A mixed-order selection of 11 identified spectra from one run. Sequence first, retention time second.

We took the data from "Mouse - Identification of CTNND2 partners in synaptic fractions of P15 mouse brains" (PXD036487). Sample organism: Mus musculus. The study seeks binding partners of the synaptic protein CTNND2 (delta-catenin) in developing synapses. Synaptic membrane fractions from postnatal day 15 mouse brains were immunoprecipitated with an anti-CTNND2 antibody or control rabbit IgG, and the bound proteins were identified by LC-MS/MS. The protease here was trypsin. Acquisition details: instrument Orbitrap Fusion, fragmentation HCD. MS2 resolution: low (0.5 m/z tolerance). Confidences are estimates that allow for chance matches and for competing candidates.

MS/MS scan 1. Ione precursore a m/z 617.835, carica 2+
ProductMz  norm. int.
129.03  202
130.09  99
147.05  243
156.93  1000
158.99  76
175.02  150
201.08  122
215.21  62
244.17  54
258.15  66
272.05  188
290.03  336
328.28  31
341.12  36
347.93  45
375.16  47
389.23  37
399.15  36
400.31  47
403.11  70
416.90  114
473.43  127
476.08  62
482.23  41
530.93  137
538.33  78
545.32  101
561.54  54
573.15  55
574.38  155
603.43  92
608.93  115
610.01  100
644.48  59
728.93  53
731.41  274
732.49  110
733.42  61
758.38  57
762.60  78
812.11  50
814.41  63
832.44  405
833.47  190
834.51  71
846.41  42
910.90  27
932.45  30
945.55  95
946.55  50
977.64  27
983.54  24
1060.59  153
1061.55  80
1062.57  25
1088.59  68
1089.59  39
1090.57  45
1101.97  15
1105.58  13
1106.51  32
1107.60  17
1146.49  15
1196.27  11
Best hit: SSDLTSVRLEK, confident
What each peak is:
  129.03 y1-H2O
  147.05 y1 or a2
  156.93 b2-H2O
  175.02 b2
  258.15 y2-H2O
  272.05 b3-H2O
  290.03 b3
  375.16 a4
  389.23 y3
  403.11 b4
  416.90 y7(2+)
  473.43 y8(2+)
  530.93 y9(2+)
  545.32 y4
  573.15 b6-H2O
  574.38 y10(2+)
  608.93 prec-H2O(2+)
  644.48 y5
  731.41 y6
  732.49 y6 iso1
  814.41 y7-H2O
  832.44 y7
  833.47 y7 iso1
  846.41 b8
  945.55 y8
  946.55 y8 iso1
  1060.59 y9
  1061.55 y9 iso1
  1088.59 b10
  1089.59 b10 iso1
Retention time: 27.7 min

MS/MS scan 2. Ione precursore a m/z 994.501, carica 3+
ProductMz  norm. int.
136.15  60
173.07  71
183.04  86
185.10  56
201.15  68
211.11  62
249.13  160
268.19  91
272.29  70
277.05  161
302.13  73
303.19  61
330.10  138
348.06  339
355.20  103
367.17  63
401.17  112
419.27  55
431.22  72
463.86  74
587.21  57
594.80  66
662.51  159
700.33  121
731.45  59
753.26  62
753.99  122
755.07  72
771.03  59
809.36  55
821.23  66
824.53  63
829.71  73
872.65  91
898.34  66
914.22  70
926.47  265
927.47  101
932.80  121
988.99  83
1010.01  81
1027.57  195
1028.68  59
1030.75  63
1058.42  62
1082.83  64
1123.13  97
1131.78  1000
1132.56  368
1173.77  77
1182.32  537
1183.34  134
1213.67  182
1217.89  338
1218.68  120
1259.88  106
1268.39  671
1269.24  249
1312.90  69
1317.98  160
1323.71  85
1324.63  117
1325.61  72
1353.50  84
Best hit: EFAVTATPEQYSLCEVSVTPEGVIKQR, confident
What each peak is:
  136.15 imm(Y)
  249.13 a2
  277.05 b2
  330.10 b3-H2O
  348.06 b3
  431.22 y3
  463.86 y8(2+)
  700.33 y6
  771.03 b14(2+)
  926.47 y8
  927.47 y8 iso1
  1010.01 y18-NH3(2+) or y18-H2O(2+)
  1027.57 y9
  1028.68 y9 iso1
  1131.78 y20(2+)
  1182.32 y21(2+)
  1213.67 y11
  1217.89 y22(2+)
  1268.39 y23(2+)
  1317.98 y24(2+)
  1324.63 b12
  1325.61 b12 iso1
  1353.50 y25(2+)
Retention time: 83.9 min

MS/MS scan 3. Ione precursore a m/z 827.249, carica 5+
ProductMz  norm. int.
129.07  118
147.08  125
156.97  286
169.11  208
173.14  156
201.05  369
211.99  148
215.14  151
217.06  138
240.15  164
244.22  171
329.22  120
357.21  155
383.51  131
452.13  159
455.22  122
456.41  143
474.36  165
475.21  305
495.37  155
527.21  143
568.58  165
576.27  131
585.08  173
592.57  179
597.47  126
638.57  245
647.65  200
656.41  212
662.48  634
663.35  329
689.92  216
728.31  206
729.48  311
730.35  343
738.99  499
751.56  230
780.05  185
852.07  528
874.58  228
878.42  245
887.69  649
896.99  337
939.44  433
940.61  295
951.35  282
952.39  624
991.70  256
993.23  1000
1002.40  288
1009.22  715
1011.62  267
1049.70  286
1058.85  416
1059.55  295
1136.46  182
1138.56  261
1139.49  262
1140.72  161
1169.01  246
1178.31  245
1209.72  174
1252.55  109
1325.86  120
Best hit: KLQEELERLHTVPEAQTLPAAPDLEALSLSTLYSIQK, confident
What each peak is:
  147.08 y1
  475.21 y4
  662.48 y12(2+)
  738.99 b12(2+)
  852.07 b14(2+)
  887.69 b15(2+)
  939.44 y8
  940.61 y8 iso1
  951.35 b16(2+) or y18-H2O(2+)
  1002.40 b17(2+)
  1009.22 y19(2+)
  1058.85 b18(2+)
  1139.49 y10 or b9
  1169.01 b21-H2O(2+) or y32(3+)
  1178.31 b21(2+)
  1252.55 y11
Retention time: 96.4 min

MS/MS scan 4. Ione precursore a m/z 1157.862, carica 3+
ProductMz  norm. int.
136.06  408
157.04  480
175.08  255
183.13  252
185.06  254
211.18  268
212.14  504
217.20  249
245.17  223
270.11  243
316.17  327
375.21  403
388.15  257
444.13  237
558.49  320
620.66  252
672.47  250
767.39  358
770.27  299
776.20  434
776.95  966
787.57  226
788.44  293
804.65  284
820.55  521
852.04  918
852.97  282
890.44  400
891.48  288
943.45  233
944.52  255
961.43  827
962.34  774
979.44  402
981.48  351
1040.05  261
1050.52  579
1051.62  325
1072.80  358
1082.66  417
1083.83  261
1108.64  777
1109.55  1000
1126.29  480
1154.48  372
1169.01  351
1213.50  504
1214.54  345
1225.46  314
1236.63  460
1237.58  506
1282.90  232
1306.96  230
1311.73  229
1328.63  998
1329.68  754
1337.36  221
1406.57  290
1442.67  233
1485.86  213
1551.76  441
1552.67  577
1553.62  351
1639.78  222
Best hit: SIAEQAHELAYDPNYMSPFAQFACDNGLNVR, confident
What each peak is:
  136.06 imm(Y)
  157.04 y1-H2O
  175.08 y1
  183.13 b2-H2O
  388.15 y3
  558.49 y5
  672.47 y6
  770.27 b14(2+) or y7-NH3
  787.57 y7
  852.04 b15(2+)
  890.44 y8
  891.48 y8 iso1
  943.45 y9-H2O
  944.52 y9-NH3
  961.43 y9
  979.44 b9
  1050.52 b10
  1051.62 b10 iso1
  1072.80 y19(2+)
  1108.64 y10
  1109.55 b20-H2O(2+)
  1213.50 b11
  1214.54 b11 iso1
  1236.63 y11
  1282.90 b23-H2O(2+) or b23-NH3(2+)
  1328.63 b12
  1329.68 b12 iso1
  1551.76 y14
Retention time: 97.0 min

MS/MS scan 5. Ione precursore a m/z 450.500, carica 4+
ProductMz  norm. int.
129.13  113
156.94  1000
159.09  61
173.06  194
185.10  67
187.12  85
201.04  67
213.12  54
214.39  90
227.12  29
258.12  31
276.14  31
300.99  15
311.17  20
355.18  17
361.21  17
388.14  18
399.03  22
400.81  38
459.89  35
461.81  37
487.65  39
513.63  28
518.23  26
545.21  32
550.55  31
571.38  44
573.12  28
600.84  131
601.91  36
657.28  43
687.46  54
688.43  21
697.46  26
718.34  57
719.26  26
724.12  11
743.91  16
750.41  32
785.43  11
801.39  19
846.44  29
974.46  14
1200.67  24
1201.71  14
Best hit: SLVSVLPEKKPSEEEK, confident
What each peak is:
  129.13 y1-H2O
  173.06 a2
  201.04 b2
  258.12 y2-H2O
  276.14 y2
  311.17 y5(2+)
  487.65 y8(2+)
  600.84 y10(2+)
  657.28 y11(2+)
  718.34 y6
  719.26 y6 iso1
  750.41 y13(2+)
  846.44 y7
  974.46 y8
  1200.67 y10
  1201.71 y10 iso1
Retention time: 29.2 min

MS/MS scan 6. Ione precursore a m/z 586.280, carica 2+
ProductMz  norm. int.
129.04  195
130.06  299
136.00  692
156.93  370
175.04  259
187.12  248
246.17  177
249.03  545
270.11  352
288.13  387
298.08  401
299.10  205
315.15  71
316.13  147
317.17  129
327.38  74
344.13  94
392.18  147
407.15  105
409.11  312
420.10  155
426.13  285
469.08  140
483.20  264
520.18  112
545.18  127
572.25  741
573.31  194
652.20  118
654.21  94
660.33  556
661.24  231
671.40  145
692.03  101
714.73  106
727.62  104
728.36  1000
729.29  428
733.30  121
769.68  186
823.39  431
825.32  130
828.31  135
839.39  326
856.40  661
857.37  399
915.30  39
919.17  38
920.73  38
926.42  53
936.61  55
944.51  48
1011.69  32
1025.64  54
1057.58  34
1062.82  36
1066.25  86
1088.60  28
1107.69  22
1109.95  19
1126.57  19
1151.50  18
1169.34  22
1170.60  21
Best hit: EWQGVYYAR, confident
What each peak is:
  136.00 imm(Y)
  175.04 y1
  246.17 y2
  288.13 a2
  298.08 b2-H2O
  316.13 b2
  392.18 y3-NH3
  409.11 y3
  426.13 b3-H2O
  483.20 b4-H2O
  572.25 y4
  573.31 y4 iso1
  654.21 y5-NH3
  671.40 y5
  728.36 y6
  729.29 y6 iso1
  839.39 y7-NH3
  856.40 y7
  857.37 y7 iso1
  926.42 b7
Retention time: 44.0 min

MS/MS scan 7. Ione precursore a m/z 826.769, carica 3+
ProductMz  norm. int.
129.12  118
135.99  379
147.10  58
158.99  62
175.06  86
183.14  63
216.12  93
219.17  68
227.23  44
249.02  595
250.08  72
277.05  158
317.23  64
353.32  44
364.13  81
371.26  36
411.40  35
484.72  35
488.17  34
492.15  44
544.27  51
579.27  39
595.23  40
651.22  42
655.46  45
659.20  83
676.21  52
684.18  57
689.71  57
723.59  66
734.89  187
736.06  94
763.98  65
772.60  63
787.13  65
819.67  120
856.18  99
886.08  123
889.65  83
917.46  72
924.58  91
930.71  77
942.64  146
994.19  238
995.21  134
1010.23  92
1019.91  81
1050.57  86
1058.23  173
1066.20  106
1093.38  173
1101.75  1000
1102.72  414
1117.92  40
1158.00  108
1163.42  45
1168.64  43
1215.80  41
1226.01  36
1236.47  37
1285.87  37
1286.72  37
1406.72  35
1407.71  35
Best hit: YISQCIDEIKQELKQDNIAVK, confident
What each peak is:
  129.12 y1-H2O
  135.99 imm(Y)
  147.10 y1
  158.99 y3(2+)
  216.12 y4(2+)
  249.02 a2
  277.05 b2
  317.23 y3
  364.13 b3
  492.15 b4
  544.27 y5
  579.27 y10(2+)
  595.23 b5
  659.20 y6
  734.89 y19(3+)
  763.98 y13(2+)
  819.67 y14-H2O(2+)
  886.08 y15(2+)
  942.64 y16(2+)
  994.19 y17(2+)
  1058.23 y18(2+)
  1101.75 y19(2+)
Retention time: 77.7 min

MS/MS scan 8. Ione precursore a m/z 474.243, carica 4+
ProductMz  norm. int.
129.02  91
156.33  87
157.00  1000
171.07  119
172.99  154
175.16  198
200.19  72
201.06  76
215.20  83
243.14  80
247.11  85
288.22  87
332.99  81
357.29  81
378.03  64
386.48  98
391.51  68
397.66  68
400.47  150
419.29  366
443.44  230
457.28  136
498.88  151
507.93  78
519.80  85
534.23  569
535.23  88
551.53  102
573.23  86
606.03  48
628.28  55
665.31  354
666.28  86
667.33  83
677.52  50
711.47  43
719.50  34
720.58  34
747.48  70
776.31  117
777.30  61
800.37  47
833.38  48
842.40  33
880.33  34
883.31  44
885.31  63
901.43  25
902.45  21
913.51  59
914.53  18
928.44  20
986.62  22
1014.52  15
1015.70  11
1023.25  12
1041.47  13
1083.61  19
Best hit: RDKEVTALTSQMDMLR, confident
What each peak is:
  157.00 y1-H2O
  175.16 y1
  288.22 y2
  419.29 y3
  457.28 b8(2+)
  498.88 b9-H2O(2+)
  507.93 b9(2+)
  534.23 y4
  535.23 y4 iso1
  551.53 b10(2+)
  628.28 b5
  665.31 y5
  666.28 y5 iso1
  711.47 b6-H2O
  776.31 y6-NH3
  777.30 y6-NH3 iso1
  800.37 b7
  880.33 y7
  913.51 b8
  914.53 b8 iso1
  1014.52 b9
  1015.70 b9 iso1
  1083.61 b10-H2O
Retention time: 50.3 min

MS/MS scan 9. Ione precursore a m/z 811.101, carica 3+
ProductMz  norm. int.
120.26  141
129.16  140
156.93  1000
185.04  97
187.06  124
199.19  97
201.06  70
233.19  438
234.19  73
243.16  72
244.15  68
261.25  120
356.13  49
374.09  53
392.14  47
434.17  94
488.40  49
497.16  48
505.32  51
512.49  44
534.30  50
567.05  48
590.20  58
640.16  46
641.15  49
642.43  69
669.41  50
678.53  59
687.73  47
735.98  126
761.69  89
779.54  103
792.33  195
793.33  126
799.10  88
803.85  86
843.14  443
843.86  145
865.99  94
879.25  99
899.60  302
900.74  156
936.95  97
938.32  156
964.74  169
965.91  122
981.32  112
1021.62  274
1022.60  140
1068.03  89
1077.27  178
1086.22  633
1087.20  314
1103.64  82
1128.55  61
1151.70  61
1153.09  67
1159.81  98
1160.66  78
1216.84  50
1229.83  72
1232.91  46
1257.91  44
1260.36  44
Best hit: LFEDELTLDNLTRPQLVALCK, confident
What each peak is:
  120.26 imm(F)
  129.16 y1-H2O
  233.19 a2
  243.16 b2-H2O
  261.25 b2
  434.17 y4
  505.32 b4
  669.41 y12-H2O(2+)
  678.53 y12(2+)
  735.98 y13(2+)
  792.33 y14(2+)
  843.14 y15(2+)
  899.60 y16(2+)
  1021.62 y18(2+)
  1077.27 y19-H2O(2+)
  1086.22 y19(2+)
  1128.55 y10
  1159.81 y20(2+)
Retention time: 98.5 min

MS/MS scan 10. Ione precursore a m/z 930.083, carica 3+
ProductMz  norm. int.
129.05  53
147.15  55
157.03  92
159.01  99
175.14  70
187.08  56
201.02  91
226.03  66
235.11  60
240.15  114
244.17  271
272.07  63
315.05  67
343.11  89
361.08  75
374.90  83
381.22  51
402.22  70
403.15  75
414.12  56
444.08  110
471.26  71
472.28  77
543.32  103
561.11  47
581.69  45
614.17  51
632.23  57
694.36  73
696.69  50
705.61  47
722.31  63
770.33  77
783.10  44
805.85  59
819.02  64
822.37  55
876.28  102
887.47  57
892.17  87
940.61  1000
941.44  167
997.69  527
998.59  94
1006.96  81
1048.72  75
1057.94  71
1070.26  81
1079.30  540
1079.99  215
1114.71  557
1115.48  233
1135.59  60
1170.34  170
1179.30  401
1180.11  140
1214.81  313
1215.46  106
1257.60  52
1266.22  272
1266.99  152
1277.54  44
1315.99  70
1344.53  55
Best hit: ASVCAEAYNPDEEEDDAESRIIHPK, confident
What each peak is:
  129.05 y1-H2O
  147.15 y1
  159.01 b2
  240.15 b3-H2O
  244.17 y2
  343.11 b4-H2O
  361.08 b4
  381.22 y3
  414.12 b5-H2O
  543.32 b6-H2O
  561.11 b6
  614.17 b7-H2O
  632.23 b7
  705.61 y12(2+)
  892.17 y15(2+)
  940.61 y16(2+)
  997.69 y17(2+)
  1070.26 y18-H2O(2+)
  1079.30 y18(2+)
  1114.71 y19(2+)
  1170.34 y20-H2O(2+) or y20-NH3(2+)
  1179.30 y20(2+)
  1214.81 y21(2+)
  1266.22 y22(2+)
Retention time: 51.5 min

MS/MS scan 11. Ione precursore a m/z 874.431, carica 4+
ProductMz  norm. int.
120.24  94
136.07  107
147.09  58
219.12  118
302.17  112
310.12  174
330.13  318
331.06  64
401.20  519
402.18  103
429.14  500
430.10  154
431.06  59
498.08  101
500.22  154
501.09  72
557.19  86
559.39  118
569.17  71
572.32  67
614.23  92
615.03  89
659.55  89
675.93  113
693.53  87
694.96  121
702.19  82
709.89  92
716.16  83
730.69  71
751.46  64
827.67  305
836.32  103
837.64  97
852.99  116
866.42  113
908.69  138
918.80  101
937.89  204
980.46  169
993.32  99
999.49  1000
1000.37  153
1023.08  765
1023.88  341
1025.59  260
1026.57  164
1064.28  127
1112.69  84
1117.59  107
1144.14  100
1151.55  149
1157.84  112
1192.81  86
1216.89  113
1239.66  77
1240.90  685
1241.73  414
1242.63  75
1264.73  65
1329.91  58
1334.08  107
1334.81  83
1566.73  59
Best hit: [-17.0265]-QAFVAGGAGSGEPPHVPHHISDVLSDITYYVYK, confident
What each peak is:
  136.07 imm(Y)
  147.09 y1
  302.17 a3
  310.12 y2
  330.13 b3
  401.20 a4
  429.14 b4
  430.10 b4 iso1
  500.22 b5
  557.19 b6
  572.32 y4
  614.23 b7
  827.67 y21(3+)
  836.32 y6
  908.69 y15(2+) or b19(2+)
  918.80 y24(3+)
  980.46 y27(3+)
  999.49 y28(3+)
  1023.08 y29(3+)
  1025.59 y17(2+)
  1151.55 y9
  1240.90 y21(2+)
  1334.08 y23(2+)
Retention time: 98.9 min